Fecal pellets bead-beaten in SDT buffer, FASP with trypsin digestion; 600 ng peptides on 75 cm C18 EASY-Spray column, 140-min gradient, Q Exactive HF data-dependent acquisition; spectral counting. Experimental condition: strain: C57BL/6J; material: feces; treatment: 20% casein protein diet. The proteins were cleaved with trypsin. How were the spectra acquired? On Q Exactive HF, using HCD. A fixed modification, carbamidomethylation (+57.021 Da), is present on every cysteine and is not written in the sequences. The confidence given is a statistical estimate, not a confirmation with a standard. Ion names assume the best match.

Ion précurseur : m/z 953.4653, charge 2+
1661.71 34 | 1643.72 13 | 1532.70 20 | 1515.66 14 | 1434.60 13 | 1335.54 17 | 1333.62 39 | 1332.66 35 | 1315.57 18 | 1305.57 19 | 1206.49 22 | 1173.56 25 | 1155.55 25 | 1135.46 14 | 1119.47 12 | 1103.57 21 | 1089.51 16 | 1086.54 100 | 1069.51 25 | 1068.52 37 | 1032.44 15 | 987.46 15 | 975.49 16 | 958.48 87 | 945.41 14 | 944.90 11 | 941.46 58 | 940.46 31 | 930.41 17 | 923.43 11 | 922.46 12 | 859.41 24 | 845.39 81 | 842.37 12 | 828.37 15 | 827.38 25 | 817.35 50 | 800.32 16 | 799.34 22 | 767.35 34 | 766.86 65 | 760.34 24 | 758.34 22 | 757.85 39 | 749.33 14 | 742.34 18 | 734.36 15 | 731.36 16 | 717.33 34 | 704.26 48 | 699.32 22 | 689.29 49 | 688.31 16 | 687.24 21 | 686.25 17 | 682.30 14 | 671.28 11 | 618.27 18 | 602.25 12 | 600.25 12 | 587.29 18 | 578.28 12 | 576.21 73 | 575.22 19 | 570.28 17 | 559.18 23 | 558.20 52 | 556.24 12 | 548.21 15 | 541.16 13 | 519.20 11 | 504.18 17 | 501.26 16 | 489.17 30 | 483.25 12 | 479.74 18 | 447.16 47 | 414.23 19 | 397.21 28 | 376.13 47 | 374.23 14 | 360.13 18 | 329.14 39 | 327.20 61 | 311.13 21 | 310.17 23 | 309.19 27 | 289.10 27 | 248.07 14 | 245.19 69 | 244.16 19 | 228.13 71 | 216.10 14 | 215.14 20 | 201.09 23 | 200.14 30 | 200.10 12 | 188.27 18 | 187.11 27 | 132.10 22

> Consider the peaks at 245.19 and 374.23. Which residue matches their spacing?
Taking the difference yields 129.04, in agreement with glutamate (E), residue mass 129.04.

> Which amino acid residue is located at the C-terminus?
Leucine or isoleucine, L/I.

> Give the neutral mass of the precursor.
1904.916 Da, obtained as 2 × (m/z − 1.00728).

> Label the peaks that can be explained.
132.10 [y1 +I], 245.19 [y2 +I], 374.23 [y3 +E], 228.13 [b2 +QV], 327.20 [b3 +V], 414.23 [b4 +S], 501.26 [b5 +S], 717.33 [b7 +SE], 845.39 [b8 +Q], 958.48 [b9 +L], 1086.54 [b10 +Q], 1173.56 [b11 +S], 1333.62 [b12 +C], 1532.70 [b14 +QA], 1661.71 [b15 +E], 309.19 [b3-H2O], 310.17 [b3-NH3], 397.21 [b4-NH3], 483.25 [b5-H2O], 570.28 [b6-H2O], 699.32 [b7-H2O], 827.38 [b8-H2O], 828.37 [b8-NH3], 940.46 [b9-H2O], 941.46 [b9-NH3], 1068.52 [b10-H2O], 1069.51 [b10-NH3], 1155.55 [b11-H2O], 1315.57 [b12-H2O], 1515.66 [b14-NH3], 1643.72 [b15-H2O], 200.14 [a2], 187.11 [int(VS)], 200.10 [int(QA)], 201.09 [int(AE)], 216.10 [int(QS)], 248.07 [int(SC)], 289.10 [int(CQ)], 311.13 [int(QAE-H2O)], 329.14 [int(QAE)], 360.13 [int(CQA)], 376.13 [int(QSC)], 447.16 [int(SCQA)], 489.17 [int(CQAE)], 504.18 [int(QSCQ)]

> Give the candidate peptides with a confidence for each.
QVVSSSEQLQSCQAEII (confident, 99%)